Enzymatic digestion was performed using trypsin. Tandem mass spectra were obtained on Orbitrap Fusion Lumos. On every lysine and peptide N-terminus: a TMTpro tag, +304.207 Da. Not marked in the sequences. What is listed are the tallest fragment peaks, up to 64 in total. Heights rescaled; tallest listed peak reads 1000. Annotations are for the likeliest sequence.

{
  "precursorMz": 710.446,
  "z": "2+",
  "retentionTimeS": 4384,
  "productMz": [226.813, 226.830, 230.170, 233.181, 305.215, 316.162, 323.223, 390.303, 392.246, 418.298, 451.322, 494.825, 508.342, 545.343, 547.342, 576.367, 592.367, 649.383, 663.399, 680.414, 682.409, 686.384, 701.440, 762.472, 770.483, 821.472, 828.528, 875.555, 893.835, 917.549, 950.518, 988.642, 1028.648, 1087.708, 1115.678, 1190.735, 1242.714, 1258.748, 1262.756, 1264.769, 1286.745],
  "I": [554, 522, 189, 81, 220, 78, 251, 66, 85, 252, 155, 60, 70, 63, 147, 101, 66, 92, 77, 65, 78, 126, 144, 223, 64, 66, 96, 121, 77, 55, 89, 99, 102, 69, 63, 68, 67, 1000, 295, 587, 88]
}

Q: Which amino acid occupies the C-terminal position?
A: R, that is, arginine.

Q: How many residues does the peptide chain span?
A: 11 residues.

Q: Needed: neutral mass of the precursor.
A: M = (m/z − 1.00728) × 2 = 1418.877 Da.

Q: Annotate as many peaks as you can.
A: y(5) at 545.343 | y(8) at 828.528 | y(10) at 1028.648 | b(1) at 392.246 | b(3) at 592.367 | b(4) at 649.383 | b(5) at 762.472 | b(6) at 875.555 | b(7) at 988.642 | b(8) at 1087.708 | y(3)-NH3 at 316.162 | prec-H2O++ at 701.440 | tag ion at 305.215

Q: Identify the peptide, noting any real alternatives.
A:
* STVGIILVTGR (99%)

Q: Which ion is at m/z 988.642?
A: The m/z 988.642 peak is b(7), meaning the first 7 residues (STVGIIL), charge 1+.